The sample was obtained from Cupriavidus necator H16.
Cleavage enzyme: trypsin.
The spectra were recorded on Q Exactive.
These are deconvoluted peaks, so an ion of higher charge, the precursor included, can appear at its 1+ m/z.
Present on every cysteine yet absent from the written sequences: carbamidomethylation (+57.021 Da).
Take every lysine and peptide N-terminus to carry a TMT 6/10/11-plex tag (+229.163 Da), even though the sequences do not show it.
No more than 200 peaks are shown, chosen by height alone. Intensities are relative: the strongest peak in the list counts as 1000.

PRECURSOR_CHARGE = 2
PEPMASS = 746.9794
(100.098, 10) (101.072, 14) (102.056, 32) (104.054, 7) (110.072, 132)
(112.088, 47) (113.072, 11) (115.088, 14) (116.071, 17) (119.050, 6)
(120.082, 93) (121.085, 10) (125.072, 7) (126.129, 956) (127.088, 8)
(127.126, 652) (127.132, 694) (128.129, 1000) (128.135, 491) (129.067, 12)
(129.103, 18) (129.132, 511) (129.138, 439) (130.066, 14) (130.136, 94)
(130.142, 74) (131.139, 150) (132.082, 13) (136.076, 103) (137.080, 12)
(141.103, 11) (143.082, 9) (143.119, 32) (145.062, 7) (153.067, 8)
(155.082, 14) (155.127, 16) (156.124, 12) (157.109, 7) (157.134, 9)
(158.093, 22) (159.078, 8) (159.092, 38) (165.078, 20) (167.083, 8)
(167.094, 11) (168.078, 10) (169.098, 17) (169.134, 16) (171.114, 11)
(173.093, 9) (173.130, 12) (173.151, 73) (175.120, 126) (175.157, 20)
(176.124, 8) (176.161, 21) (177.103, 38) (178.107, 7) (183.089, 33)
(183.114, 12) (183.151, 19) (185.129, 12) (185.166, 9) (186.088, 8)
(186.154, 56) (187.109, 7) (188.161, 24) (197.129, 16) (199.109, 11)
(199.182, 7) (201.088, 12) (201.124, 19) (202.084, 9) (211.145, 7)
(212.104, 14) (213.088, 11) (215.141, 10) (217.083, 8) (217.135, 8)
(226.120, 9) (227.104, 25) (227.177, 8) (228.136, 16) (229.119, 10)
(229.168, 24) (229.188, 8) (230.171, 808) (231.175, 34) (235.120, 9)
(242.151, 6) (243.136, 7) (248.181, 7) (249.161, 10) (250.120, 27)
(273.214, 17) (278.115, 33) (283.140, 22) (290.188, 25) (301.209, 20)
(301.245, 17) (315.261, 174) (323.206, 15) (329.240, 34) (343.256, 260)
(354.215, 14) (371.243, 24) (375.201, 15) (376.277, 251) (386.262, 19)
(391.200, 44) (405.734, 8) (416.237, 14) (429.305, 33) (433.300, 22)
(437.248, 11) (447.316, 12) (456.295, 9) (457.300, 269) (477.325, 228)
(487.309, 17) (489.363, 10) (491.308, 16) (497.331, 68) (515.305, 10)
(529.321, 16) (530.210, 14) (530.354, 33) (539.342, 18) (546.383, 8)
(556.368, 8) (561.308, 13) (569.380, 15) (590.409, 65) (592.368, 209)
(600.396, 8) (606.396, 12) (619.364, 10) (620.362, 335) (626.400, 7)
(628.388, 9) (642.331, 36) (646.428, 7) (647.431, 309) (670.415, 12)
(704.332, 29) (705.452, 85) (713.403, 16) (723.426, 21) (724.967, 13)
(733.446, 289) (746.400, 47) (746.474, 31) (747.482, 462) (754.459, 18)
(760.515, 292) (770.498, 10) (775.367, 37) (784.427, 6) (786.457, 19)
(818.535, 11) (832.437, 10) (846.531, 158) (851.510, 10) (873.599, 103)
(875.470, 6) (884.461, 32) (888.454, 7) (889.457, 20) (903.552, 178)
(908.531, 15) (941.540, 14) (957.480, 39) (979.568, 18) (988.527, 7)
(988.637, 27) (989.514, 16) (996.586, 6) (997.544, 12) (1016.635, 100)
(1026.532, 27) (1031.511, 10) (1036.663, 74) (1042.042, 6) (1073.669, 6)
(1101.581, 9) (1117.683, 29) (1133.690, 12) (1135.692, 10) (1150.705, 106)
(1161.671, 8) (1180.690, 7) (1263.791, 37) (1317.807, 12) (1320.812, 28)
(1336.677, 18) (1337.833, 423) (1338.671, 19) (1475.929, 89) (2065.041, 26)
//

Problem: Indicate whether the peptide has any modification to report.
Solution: No modification to report.

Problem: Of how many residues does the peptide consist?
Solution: Residues: 9.

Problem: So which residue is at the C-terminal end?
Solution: Residue: lysine (K).

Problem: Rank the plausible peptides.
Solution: LNYILGITK
P(correct): 0.99

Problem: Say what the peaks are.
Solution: 376.277 is y1, 477.325 is y2, 590.409 is y3, 647.431 is y4, 760.515 is y5, 873.599 is y6, 1036.663 is y7, 1150.705 is y8, 343.256 is b1, 457.300 is b2, 620.362 is b3, 733.446 is b4, 846.531 is b5, 903.552 is b6, 1016.635 is b7, 1117.683 is b8, 1133.690 is y8-17, 315.261 is a1, 429.305 is a2, 592.368 is a3, 705.452 is a4, 818.535 is a5, 988.637 is a7, 143.119 is int. LG-28, 171.114 is int. LG, 197.129 is int. IT-18, 199.182 is int. IL-28, 215.141 is int. IT, 227.177 is int. IL, 250.120 is int. NY-28, 278.115 is int. NY, 391.200 is int. NYI, 136.076 is imm. Y, 230.171 is cleaved tag, 126.129 is reporter, 127.126 is reporter, 127.132 is reporter, 128.129 is reporter, 128.135 is reporter, 129.132 is reporter, 129.138 is reporter, 130.136 is reporter, 130.142 is reporter, 131.139 is reporter, 137.080 is imm. Y isotope, 231.175 is cleaved tag isotope

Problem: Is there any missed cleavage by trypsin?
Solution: Missed sites: 0.

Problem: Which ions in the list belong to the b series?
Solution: b1, b2, b3, b4, b5, b6, b7 and b8.